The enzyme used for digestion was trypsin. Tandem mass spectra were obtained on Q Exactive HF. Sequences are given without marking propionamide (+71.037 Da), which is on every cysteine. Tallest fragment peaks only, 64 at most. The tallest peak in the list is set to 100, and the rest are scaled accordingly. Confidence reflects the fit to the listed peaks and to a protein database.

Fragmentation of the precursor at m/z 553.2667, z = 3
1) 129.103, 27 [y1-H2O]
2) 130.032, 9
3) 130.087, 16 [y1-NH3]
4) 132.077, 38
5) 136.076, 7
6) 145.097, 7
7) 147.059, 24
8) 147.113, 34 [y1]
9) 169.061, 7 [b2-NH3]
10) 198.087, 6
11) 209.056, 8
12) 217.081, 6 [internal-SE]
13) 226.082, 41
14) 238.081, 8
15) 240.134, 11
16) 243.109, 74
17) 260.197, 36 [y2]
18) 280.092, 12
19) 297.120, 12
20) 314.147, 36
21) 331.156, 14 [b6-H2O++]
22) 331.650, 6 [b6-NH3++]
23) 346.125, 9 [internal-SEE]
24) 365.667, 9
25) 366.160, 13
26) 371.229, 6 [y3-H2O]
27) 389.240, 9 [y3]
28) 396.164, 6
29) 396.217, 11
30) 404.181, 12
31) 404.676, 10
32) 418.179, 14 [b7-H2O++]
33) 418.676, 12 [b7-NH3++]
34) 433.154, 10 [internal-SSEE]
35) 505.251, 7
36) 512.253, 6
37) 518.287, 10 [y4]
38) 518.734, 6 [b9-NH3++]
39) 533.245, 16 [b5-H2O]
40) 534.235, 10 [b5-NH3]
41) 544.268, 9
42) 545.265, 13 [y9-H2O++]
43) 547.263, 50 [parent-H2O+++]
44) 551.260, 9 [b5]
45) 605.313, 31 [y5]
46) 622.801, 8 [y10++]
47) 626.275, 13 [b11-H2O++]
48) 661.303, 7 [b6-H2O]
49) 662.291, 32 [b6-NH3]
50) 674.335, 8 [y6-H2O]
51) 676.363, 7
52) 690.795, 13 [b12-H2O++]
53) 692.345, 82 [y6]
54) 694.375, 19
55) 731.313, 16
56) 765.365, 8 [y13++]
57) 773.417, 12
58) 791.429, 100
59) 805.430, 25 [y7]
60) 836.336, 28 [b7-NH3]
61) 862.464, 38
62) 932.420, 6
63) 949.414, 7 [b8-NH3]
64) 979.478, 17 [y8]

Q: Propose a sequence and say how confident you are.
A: QGVEHQCLSSEELK (secure)

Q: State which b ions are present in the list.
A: b5.